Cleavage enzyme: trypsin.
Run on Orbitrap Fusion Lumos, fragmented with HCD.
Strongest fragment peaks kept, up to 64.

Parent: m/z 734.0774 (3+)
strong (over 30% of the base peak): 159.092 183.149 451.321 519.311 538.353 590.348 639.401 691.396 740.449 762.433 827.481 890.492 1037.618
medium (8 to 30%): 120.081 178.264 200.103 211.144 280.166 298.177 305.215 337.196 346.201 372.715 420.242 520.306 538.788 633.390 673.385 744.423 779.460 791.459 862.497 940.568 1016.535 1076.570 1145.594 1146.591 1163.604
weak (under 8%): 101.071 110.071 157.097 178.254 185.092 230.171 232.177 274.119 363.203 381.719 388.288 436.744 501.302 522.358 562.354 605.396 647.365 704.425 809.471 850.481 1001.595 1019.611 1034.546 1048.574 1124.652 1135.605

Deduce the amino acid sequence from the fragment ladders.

The precursor at m/z 734.0774, charge 3+, has a neutral mass of 2199.210 Da.

y-ion ladder, read starting at the C-terminus, from H2O plus a proton (19.018):
y1 451.321: +432.303 = K(+304.21)
y2 538.353: +87.032 = S
y3 639.401: +101.048 = T
y4 740.449: +101.048 = T
y5 827.481: +87.032 = S
y6 940.568: +113.087 = L/I
y7 1037.618: +97.050 = P
y8 1124.652: +87.034 = S
Remaining mass between the last y ion and MH+: 1075.57 = a gap (residues unknown)

Reading from the N-terminal end, the b series starts at a proton (1.007):
b1 420.242: +419.235 = D with the terminal +304.21
b2 519.311: +99.069 = V
b3 590.348: +71.037 = A
b4 691.396: +101.048 = T
b5 762.433: +71.037 = A
b6 890.492: +128.059 = Q
b7 1076.570: +186.078 = W
b8 1163.604: +87.034 = S

Calculated mass 2199.203 Da; matched peptide [TMTpro]-DVATAQWSPLSTTSK[TMTpro]. Telling L from I takes more than these masses.

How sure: 99%
Assignments: y1 = 451.321 | y2 = 538.353 | y3 = 639.401 | y4 = 740.449 | y5 = 827.481 | y6 = 940.568 | y7 = 1037.618 | y8 = 1124.652 | b1 = 420.242 | b2 = 519.311 | b3 = 590.348 | b4 = 691.396 | b5 = 762.433 | b6 = 890.492 | b7 = 1076.570 | b8 = 1163.604 | y5-H2O = 809.471 | y7-H2O = 1019.611 | b2-H2O = 501.302 | b4-H2O = 673.385 | b5-H2O = 744.423 | b8-H2O = 1145.594 | a3 = 562.354 | a6 = 862.497 | a7 = 1048.574 | a8 = 1135.605 | int SP-CO = 157.097 | int PL-CO = 183.149 | int SP = 185.092 | int AQ = 200.103 | int PL = 211.144 | int WS = 274.119 | int SPL-H2O = 280.166 | int SPL = 298.177 | imm. Q = 101.071 | imm. W = 159.092 | cleaved tag = 305.215 | b8-H2O isotope = 1146.591